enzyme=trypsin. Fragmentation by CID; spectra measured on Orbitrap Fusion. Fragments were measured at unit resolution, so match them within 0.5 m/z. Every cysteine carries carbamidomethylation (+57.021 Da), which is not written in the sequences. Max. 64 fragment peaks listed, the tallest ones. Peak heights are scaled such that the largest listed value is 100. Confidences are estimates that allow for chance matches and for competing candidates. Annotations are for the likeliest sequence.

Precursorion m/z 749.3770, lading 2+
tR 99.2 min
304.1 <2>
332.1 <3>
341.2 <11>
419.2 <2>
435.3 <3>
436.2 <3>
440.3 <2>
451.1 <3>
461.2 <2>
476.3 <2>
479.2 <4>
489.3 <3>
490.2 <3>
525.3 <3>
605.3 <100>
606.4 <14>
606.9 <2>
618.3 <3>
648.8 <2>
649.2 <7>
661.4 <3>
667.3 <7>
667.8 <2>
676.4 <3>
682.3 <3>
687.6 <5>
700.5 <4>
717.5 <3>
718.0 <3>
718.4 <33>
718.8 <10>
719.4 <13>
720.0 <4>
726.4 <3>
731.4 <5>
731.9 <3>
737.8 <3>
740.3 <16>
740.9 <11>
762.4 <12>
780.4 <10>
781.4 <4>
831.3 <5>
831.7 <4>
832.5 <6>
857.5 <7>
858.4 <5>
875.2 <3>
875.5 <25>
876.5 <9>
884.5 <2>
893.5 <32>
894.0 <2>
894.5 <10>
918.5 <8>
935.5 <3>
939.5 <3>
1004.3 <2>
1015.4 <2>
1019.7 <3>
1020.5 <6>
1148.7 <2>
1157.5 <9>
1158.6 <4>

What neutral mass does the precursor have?
Evaluating 2 × (m/z − 1.00728) gives 1496.739 Da.

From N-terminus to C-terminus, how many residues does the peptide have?
Residues: 13.

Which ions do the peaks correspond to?
605.3: y5+ | 718.4: y6+ | 918.5: y8+ | 1148.7: y10+ | 479.2: b4+ | 667.3: b6+ | 780.4: b7+ | 893.5: b8+ | 490.2: y4-H2O+ | 700.5: y6-H2O+ | 332.1: b3-H2O+ | 461.2: b4-H2O+ | 762.4: b7-H2O+ | 875.5: b8-H2O+ | 740.3: precursor-H2O++ | 606.4: y5+ 13C | 781.4: b7+ 13C | 876.5: b8-H2O+ 13C

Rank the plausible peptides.
TTFETSLLPGFER [99%]

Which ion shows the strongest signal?
The m/z 605.3 peak is y5+, meaning the last 5 residues (PGFER), charge 1+.

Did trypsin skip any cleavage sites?
No missed sites.

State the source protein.
Enhancer of mRNA-decapping protein 4 C-terminal domain-containing protein (AB1Y20_009062, A0AB34K0B9), residues 841 to 853.

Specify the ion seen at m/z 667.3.
The signal at m/z 667.3 corresponds to b6+, namely the first 6 residues (TTFETS), charge 1+.